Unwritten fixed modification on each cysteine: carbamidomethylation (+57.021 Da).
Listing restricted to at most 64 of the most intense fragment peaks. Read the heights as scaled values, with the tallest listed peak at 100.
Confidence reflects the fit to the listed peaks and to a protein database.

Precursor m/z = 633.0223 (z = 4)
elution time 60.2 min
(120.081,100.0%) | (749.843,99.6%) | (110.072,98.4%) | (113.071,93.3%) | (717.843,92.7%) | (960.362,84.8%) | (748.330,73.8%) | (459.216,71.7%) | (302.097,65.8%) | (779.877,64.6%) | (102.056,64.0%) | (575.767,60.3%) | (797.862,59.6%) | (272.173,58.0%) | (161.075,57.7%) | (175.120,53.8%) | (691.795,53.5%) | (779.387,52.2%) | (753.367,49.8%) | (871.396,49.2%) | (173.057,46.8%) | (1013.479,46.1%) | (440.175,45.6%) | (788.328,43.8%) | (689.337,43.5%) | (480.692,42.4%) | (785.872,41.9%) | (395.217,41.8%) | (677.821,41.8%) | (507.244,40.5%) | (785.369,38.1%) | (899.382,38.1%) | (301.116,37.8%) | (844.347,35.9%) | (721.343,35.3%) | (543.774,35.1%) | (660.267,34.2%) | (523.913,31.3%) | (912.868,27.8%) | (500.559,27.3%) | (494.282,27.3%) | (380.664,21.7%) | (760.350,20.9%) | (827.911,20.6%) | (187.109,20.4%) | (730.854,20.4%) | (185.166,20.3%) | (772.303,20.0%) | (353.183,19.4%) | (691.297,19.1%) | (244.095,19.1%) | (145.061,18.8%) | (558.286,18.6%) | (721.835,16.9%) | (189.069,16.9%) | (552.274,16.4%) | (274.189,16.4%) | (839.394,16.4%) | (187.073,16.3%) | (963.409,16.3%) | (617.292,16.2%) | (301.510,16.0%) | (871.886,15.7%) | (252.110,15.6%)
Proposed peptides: {"GMGGHGYGAGDAGSGFHGGGHFVHM(+15.99)R": "near certain, 99%"}
Modified residues: oxidation on M25
Theoretical neutral mass: 2528.0611 Da
Precursor mass error: -0.4 ppm
Cleavages seen: 15 of 25
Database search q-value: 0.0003
Order not shown by the fragments: G1-M2, G3-H5, G6-Y7, G8-A9, G10-D11, G15-F16, H24-M25
Marked peaks: 120.081 [imm F], 749.843 [y_14++], 110.072 [imm H], 717.843 [y_14-CH4SO++], 960.362 [b_11+], 459.216 [y_3+], 575.767 [y_10++], 161.075 [a_2+], 175.120 [y_1+], 753.367 [y_15-CH4SO++], 871.396 [y_17++], 173.057 [int GD], 1013.479 [y_9+], 440.175 [b_5+], 788.328 [b_9+], 689.337 [y_13-CH4SO++], 480.692 [b_11++], 785.872 [y_15++ 13C], 395.217 [y_3-CH4SO+], 677.821 [y_12++], 507.244 [y_9++], 785.369 [y_15++], 301.116 [int GAGD], 844.347 [b_20++], 721.343 [y_13++], 543.774 [y_10-CH4SO++], 660.267 [b_7+], 523.913 [y_15+++], 912.868 [b_21++], 353.183 [y_5++], 244.095 [int AGD], 145.061 [int GS], 558.286 [y_4+], 189.069 [b_2+], 839.394 [y_17-CH4SO++], 187.073 [int DA], 252.110 [int GGH]

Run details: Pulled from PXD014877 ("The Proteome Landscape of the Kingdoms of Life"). Conditions of this sample: organism: Gallus gallus; fraction: high-pH fraction 7. Proteins were subjected to digestion with trypsin. For these measurements the instrument was Q Exactive and fragmentation was done by HCD.